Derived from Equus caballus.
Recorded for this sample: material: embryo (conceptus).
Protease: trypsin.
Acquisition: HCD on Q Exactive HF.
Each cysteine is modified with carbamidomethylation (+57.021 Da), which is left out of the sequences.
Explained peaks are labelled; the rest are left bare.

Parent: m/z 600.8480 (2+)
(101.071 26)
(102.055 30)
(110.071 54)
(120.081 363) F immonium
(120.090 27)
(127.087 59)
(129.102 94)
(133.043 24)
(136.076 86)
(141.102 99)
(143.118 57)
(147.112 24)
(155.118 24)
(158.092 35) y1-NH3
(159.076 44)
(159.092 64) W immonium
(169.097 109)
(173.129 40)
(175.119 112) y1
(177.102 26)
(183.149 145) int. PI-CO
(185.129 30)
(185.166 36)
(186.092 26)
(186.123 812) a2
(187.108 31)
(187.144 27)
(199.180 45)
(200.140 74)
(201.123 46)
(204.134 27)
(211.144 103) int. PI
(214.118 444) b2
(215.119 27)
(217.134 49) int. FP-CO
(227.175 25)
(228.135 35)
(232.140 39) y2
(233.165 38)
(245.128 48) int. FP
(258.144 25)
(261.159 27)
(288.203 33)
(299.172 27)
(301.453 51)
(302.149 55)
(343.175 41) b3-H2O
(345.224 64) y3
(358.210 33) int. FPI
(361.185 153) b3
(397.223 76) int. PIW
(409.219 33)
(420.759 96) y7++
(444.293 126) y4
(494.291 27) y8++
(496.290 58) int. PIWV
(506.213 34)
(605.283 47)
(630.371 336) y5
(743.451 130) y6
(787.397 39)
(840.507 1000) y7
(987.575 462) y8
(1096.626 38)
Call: NVFPIWVLGR (99%)
Formula: C59H89N15O12
Calculated mass: 1199.6815 Da
Precursor error: -0.1 ppm
Bonds covered: 8 of 9
Source protein: Terpene cyclase/mutase family member (LSS, A0A5F5PKW5)
Organism: Equus caballus
Precursor neutral mass: 1199.681 Da
Order taken from the database: N1-V2